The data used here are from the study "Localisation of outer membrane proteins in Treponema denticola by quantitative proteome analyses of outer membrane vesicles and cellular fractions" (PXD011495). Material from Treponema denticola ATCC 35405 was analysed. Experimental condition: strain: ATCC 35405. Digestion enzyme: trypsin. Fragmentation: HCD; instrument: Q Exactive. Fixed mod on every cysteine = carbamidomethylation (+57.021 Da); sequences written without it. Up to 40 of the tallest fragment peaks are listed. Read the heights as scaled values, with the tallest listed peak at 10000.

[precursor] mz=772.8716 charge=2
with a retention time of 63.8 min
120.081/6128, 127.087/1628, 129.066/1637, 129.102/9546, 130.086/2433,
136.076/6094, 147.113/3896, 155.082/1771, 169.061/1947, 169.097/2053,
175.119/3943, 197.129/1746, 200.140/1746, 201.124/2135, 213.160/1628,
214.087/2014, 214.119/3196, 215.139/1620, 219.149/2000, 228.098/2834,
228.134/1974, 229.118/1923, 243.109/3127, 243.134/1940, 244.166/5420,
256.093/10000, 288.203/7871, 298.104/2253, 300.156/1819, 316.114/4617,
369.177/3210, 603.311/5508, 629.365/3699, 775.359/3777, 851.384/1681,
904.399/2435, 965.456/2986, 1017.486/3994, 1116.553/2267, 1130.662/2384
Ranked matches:
1. EGEIVLEGDAEDLR | probable
PTMs: none | Bonds covered: 8 of 13 | Measured neutral mass: 1543.729 Da | Order taken from the database: E1-E3, G8-D9, A10-D12
Assigned peaks: 169.061 is b2-H2O; 175.119 is y1; 288.203 is y2; 298.104 is b3-H2O; 300.156 is int. GEI; 316.114 is b3; 603.311 is y5; 775.359 is y7; 904.399 is y8; 1017.486 is y9; 1116.553 is y10